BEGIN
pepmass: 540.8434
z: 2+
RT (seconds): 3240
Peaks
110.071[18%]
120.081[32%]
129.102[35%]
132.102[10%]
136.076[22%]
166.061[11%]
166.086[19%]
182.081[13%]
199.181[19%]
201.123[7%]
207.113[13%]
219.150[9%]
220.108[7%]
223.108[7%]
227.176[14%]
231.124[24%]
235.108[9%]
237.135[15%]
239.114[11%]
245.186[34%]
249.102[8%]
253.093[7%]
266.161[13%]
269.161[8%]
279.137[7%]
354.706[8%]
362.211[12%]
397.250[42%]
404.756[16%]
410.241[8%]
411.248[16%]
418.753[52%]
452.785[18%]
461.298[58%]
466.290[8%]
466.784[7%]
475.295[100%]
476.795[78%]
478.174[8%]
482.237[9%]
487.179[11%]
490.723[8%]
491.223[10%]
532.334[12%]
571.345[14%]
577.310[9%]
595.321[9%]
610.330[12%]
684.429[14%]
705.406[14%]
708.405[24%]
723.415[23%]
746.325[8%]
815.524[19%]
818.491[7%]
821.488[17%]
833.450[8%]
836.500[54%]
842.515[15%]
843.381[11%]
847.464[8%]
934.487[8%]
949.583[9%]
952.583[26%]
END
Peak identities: 110.071 is imm(H), 132.102 is y1, 227.176 is y2-H2O, 245.186 is y2, 253.093 is internal HD, 266.161 is b2, 362.211 is b6²⁺, 410.241 is b7-NH3²⁺, 418.753 is b7²⁺, 466.290 is b8-H2O²⁺, 466.784 is b8-NH3²⁺, 475.295 is b8²⁺, 476.795 is y8²⁺, 482.237 is b4, 532.334 is parent-NH3²⁺, 610.330 is b5, 705.406 is b6-H2O, 723.415 is b6, 815.524 is y7, 818.491 is b7-H2O, 836.500 is b7, 949.583 is b8, 952.583 is y8
Call: KHDTKLLIL (0.99)
Mods: none; Formula: C50H89N13O13; Calculated monoisotopic mass: 1079.6703 Da; Precursor mass error: +1.8 ppm; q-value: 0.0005; Source protein: Pre-mRNA-processing-splicing factor 8 (PRPF8, Q6P2Q9); Residues: 833-841

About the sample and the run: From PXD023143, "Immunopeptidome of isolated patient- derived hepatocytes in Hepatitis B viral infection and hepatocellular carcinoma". Sample from Homo sapiens. The sample: extract: HLA-I bound peptides (immunoprecipitation). No digest: the peptides were measured without adding a protease. Mass spectrometer Orbitrap Fusion Lumos, fragmentation HCD.